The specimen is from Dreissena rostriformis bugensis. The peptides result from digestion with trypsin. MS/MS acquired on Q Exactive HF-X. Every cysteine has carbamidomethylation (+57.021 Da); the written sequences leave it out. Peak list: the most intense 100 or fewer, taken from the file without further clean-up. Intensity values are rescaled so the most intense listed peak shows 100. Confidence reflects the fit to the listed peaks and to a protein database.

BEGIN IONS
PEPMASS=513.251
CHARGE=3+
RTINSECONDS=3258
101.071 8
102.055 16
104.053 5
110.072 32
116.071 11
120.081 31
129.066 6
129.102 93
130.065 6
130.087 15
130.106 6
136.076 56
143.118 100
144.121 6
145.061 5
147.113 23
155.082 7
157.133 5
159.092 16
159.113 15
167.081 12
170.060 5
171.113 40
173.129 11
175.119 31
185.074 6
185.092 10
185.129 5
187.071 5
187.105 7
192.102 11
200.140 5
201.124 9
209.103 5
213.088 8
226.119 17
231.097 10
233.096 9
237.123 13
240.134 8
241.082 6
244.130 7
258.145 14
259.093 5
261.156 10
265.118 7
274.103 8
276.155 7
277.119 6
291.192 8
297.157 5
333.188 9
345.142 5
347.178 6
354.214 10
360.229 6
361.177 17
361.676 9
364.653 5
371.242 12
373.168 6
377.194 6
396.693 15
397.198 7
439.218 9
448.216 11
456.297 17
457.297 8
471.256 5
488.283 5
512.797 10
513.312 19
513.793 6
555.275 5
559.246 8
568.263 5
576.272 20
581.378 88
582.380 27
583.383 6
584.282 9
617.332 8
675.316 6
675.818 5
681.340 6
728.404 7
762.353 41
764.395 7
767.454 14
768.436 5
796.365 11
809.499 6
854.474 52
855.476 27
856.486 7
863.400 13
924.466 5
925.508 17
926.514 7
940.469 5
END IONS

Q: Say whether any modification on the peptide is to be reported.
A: No, none.

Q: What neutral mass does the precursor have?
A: 1536.731 Da, i.e. (m/z − 1.00728) × 3.

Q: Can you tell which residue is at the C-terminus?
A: It is lysine (K).

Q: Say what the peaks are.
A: 102.055 E immonium | 129.102 y1-H2O | 130.065 y2-NH3++ | 130.087 y1-NH3 | 130.106 y1-H2O isotope | 136.076 Y immonium | 143.118 a2 | 144.121 a2 isotope | 147.113 y1 | 171.113 b2 | 258.145 y2-H2O | 276.155 y2 | 439.218 y3 | 471.256 int(NKDL) | 555.275 y9++ | 568.263 y4 | 675.316 y11-H2O++ | 675.818 y11-H2O++ isotope | 681.340 y5 | 796.365 y6 | 924.466 y7

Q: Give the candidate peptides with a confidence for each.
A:
1. GIEEANKDLEYEK 0.99
Another precursor seems to contribute: VASGEPLPVR/2 at m/z 512.79, with 175.119 y1 | 371.242 y3 | 581.378 y5 | 854.474 y8 | 925.508 y9